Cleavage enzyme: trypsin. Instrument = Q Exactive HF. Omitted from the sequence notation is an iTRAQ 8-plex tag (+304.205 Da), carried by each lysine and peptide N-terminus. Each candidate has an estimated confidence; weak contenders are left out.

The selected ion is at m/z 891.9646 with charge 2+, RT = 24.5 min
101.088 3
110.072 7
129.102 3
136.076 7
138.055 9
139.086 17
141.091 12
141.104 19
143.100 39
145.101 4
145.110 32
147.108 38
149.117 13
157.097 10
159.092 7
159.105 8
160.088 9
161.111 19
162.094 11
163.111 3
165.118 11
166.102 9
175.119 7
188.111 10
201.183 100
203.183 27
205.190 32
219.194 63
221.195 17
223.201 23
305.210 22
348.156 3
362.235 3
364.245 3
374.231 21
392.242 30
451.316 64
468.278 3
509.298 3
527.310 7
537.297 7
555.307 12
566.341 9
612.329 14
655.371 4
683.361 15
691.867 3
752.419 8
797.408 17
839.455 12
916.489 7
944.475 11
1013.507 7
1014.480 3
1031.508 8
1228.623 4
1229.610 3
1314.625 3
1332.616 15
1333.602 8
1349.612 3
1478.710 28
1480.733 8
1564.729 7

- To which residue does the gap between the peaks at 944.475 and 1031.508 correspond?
  gap=87.033; residue=serine (S); residue mass=87.032

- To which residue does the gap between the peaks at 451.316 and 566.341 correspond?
  Taking the difference yields 115.025, in agreement with aspartate (D), residue mass 115.027.

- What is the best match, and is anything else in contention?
  1. SYGANFSWDK: very strong, 99%

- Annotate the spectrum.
  136.076 → Imm-Y
159.092 → Imm-W
305.210 → tag ion
364.245 → a1
392.242 → b1
451.316 → y1
527.310 → a2
537.297 → b2-H2O
555.307 → b2
566.341 → y2
612.329 → b3
655.371 → a4
683.361 → b4
752.419 → y3
797.408 → b5
839.455 → y4
944.475 → b6
1013.507 → b7-H2O
1014.480 → b7-NH3
1031.508 → b7
1228.623 → y8
1332.616 → b9

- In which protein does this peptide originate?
  NADH dehydrogenase [ubiquinone] iron-sulfur protein 4, mitochondrial (A0A3Q1EJB6), residues 154 to 163.

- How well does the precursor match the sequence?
  Calculation gives m/z 891.9672, hence an error of -2.9 ppm.

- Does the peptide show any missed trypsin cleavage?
  No missed sites.